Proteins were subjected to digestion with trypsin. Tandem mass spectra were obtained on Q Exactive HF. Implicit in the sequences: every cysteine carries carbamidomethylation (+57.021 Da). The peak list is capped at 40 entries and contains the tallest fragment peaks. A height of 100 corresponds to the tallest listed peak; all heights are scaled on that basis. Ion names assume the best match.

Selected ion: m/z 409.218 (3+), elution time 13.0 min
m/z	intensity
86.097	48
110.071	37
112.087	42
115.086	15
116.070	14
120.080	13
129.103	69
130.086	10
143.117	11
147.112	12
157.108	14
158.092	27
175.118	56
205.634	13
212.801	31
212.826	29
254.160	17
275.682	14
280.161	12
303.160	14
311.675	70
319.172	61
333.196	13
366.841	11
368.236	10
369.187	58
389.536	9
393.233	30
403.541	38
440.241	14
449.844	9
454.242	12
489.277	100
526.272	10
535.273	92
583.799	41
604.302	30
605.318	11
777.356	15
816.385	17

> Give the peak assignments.
175.118 (y(1)), 319.172 (y(3)), 489.277 (y(5)), 604.302 (y(6)), 816.385 (y(8)), 535.273 (y(10)^2+), 254.160 (b(2)), 205.634 (b(3)^2+), 311.675 (b(5)^2+), 369.187 (b(6)^2+), 454.242 (b(8)^2+), 526.272 (b(10)^2+), 157.108 (y(1)-H2O), 158.092 (y(1)-NH3), 393.233 (b(3)-NH3), 605.318 (b(5)-NH3), 303.160 (b(5)-NH3^2+), 777.356 (b(7)-NH3), 403.541 (p-NH3^3+), 86.097 (immonium L/I), 112.087 (immonium R-NH3)

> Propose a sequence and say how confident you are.
RPRPDDGLSGR
Posterior probability: 99%

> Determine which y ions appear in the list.
y1, y3, y5, y6, y8 and y10.